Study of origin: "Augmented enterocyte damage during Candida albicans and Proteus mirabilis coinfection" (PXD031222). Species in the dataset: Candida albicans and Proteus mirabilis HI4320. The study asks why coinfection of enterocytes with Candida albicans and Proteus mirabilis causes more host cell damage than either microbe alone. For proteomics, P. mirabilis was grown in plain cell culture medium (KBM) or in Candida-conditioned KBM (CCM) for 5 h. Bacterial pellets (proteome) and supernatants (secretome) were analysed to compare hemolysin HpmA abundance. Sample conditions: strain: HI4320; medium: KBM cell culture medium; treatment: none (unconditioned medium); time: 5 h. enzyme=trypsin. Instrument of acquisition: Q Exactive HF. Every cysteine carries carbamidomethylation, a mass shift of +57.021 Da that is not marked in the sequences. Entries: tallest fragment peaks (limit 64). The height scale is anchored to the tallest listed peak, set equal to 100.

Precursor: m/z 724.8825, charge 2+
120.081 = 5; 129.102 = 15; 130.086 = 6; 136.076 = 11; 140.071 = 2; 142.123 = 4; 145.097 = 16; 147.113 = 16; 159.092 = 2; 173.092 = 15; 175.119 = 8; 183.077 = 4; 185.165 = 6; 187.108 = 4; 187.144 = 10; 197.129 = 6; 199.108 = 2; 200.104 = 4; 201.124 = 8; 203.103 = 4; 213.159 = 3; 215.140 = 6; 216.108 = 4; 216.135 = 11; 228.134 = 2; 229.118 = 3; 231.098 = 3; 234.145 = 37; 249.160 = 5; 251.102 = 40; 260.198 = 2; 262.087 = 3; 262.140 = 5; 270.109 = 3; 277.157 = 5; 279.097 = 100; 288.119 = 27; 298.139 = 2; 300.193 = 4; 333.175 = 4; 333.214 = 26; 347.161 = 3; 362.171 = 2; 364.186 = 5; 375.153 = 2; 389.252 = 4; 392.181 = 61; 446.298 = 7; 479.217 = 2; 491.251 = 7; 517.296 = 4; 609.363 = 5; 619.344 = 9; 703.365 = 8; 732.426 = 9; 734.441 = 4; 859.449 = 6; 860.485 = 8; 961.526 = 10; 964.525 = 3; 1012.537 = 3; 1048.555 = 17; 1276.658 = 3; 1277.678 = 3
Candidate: TADLSTQLTETIR [99%]
Modifications: none | Elemental formula: C60H105N17O24 | Backbone bonds with an ion: 9 of 12 | Taxon: Proteus mirabilis | Specificity: one end was not made by the enzyme | Residues whose order the peaks leave open: T1-A2, T9-E10, T11-I12
Fragment assignments: a2 at 145.097; b2 at 173.092; y1 at 175.119; b3-H2O at 270.109; b3 at 288.119; y3 at 389.252; y5 at 619.344; y6 at 732.426; y7 at 860.485; y8 at 961.526; y9 at 1048.555; y11 at 1276.658